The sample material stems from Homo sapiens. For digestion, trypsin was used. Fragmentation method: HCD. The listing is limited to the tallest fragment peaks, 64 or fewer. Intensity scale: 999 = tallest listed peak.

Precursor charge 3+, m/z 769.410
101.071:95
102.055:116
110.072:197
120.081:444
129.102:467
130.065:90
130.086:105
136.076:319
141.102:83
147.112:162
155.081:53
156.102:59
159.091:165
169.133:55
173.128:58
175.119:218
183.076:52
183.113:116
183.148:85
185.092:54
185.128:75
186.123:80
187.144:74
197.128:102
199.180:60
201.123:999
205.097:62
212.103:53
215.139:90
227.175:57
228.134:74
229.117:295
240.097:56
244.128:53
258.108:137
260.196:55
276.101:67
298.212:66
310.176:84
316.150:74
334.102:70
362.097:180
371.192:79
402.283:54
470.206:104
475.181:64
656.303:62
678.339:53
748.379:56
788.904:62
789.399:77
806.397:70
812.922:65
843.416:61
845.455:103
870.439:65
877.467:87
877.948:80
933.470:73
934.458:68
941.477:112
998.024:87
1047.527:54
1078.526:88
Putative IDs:
1) DISSTLIALADKHATLSVC[Carbamidomethyl]YK: 99%
Elemental formula: C101H168N26O33S
Explained intensity: 47%
Cleavages seen: 11 of 20
Species: Homo sapiens
Measured neutral mass: 2305.208 Da
Assignments:
mz,ion
201.123,a2
129.102,y1-H2O
136.076,Imm-Y
229.117,b2
110.072,Imm-H
147.112,y1
941.477,y8
130.086,y1-NH3
470.206,y3
845.455,y15^2
1078.526,y9
310.176,y2
371.192,internal ALAD
789.399,y14^2+i
316.150,b3
298.212,internal LIA
870.439,y7
656.303,y5
788.904,y14^2